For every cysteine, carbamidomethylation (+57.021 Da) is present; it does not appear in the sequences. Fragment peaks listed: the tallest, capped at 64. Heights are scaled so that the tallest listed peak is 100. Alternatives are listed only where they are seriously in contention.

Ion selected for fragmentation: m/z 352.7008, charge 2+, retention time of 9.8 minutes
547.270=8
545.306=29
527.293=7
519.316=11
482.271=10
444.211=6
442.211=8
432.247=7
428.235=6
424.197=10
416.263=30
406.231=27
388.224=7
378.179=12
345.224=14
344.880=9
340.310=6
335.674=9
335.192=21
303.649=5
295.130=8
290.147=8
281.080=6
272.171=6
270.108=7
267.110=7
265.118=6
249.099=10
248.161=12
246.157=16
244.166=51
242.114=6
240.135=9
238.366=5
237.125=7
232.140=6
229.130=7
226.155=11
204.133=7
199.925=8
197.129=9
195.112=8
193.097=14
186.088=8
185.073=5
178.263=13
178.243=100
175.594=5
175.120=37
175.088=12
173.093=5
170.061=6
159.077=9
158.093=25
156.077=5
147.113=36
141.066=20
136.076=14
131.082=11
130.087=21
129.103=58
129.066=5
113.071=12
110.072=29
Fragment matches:
m/z 147.11: y1
m/z 248.16: y2
m/z 335.19: y3
m/z 406.23: y4
m/z 519.32: y5
m/z 186.09: b2
m/z 129.10: y1-H2O
m/z 130.09: y1-NH3
m/z 388.22: y4-H2O
m/z 158.09: a2
Peptide candidates: {"NALASTK": "99%"}
Molecular formula: C29H53N9O11
Measured neutral mass: 703.387 Da
Residues the ladder does not order: N1-A2

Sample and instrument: Taxonomy: Moorella thermoacetica ATCC 39073. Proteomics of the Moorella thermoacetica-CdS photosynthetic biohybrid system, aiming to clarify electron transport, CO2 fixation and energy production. Recorded for this sample: strain: ATCC 39073. Digestion of the proteins employed trypsin. MS2 spectra: HCD, acquired on Orbitrap Fusion Lumos.